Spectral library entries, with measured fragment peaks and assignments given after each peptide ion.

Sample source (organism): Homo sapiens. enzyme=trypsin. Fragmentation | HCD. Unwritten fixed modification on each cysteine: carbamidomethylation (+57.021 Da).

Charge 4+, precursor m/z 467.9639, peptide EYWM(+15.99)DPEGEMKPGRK
[129.066, 6]
[129.102, 66] [y(1)-H2O]
[130.065, 38]
[130.086, 8] [y(1)-NH3]
[132.081, 5]
[136.076, 100] [imm. Y]
[141.102, 23]
[147.076, 7]
[147.113, 16] [y(1)]
[157.060, 8]
[159.092, 54] [imm. W]
[169.097, 32]
[170.060, 11]
[175.071, 9]
[175.119, 26]
[187.071, 7]
[187.087, 9]
[187.108, 20]
[197.128, 5]
[199.108, 11]
[201.124, 6]
[203.067, 9]
[211.143, 5]
[215.102, 15]
[215.139, 7]
[225.100, 7]
[226.155, 9]
[227.103, 10]
[229.149, 5] [y(4)++]
[244.166, 61]
[246.157, 7]
[247.108, 33]
[253.097, 7]
[258.616, 9]
[260.142, 7]
[263.070, 7]
[265.118, 13] [a(2)]
[270.124, 6]
[272.171, 15]
[293.111, 9] [b(2)]
[305.177, 7]
[310.177, 7]
[318.793, 6]
[329.192, 24]
[336.802, 6]
[357.188, 8]
[358.716, 9] [y(6)++]
[364.150, 13]
[371.241, 14]
[376.868, 11] [y(10)+++]
[377.806, 9]
[395.816, 6]
[400.723, 19]
[408.141, 7]
[408.788, 9]
[413.167, 6] [internal PEGE]
[419.728, 8]
[422.805, 7]
[426.796, 11]
[432.125, 6]
[432.723, 52]
[440.721, 13]
[440.816, 6]
[443.218, 6]
[449.150, 9] [internal WM(+15.99)D]
[451.748, 19] [y(8)++]
[457.288, 74] [y(4)]
[461.180, 12] [b(3)-H2O]
[470.768, 14]
[479.177, 19]
[483.244, 6]
[484.323, 14]
[498.338, 10]
[500.748, 7]
[507.264, 11] [y(9)-H2O++]
[516.270, 10] [y(9)++]
[546.784, 11]
[549.314, 15]
[560.281, 6]
[564.796, 23] [y(10)++]
[565.305, 13]
[585.385, 9] [y(5)]
[592.268, 5]
[594.326, 6]
[598.369, 21]
[608.220, 6] [b(4)-H2O]
[609.344, 13]
[632.353, 11]
[633.402, 13]
[694.363, 7]
[696.350, 18]
[703.387, 25]
[716.424, 9] [y(6)]
[720.392, 22]
[723.249, 5] [b(5)-H2O]
[734.446, 8]
[761.429, 13]
[767.387, 30]
[835.419, 18]
[902.487, 7] [y(8)]
Estimated probability: 0.99

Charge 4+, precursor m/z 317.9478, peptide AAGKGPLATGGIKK
[88.040, 4]
[97.257, 7]
[115.087, 37] [a(2)]
[121.541, 2]
[127.087, 11]
[129.102, 100] [y(1)-H2O]
[129.112, 3]
[130.086, 11] [y(1)-NH3]
[134.994, 2]
[141.102, 2]
[143.081, 13] [b(2)]
[143.118, 4]
[147.113, 21] [y(1)]
[155.081, 13]
[158.092, 2]
[159.076, 2]
[167.018, 2]
[169.097, 2]
[173.092, 3]
[175.119, 10]
[183.149, 3]
[186.124, 8]
[190.636, 2]
[192.124, 8]
[208.883, 3]
[213.147, 4]
[216.098, 4] [internal TGG]
[223.159, 2] [y(4)++]
[224.857, 2]
[226.155, 3]
[240.173, 2]
[240.855, 2]
[248.666, 29]
[251.670, 3] [y(5)++]
[257.197, 4] [y(2)-H2O]
[266.105, 4]
[268.167, 2] [internal GPL]
[274.802, 4]
[275.208, 16] [y(2)]
[280.104, 10]
[284.184, 3]
[288.615, 16]
[290.798, 10]
[294.919, 7]
[298.823, 2]
[301.109, 8]
[301.185, 7]
[302.084, 3]
[302.194, 4] [y(6)++]
[307.812, 4]
[308.808, 34]
[309.622, 2]
[311.206, 3]
[314.180, 2] [internal AGKG]
[314.817, 9]
[326.818, 3]
[330.814, 3]
[336.804, 4]
[337.714, 3] [y(7)++]
[339.202, 3] [internal GPLA]
[372.228, 2]
[382.247, 2]
[388.196, 2]
[411.234, 3]
[425.287, 2]
[433.776, 3] [y(9)-H2O++]
[445.314, 7] [y(4)]
[453.284, 7]
[462.285, 3] [y(10)-H2O++]
[496.324, 3]
[502.333, 26] [y(5)]
[521.215, 8]
[524.318, 12]
[531.205, 2]
[539.158, 2]
[595.354, 7] [b(7)]
[603.384, 22] [y(6)]
[674.418, 12] [y(7)]
[828.766, 2]
[1314.266, 2]
Estimated probability: 0.99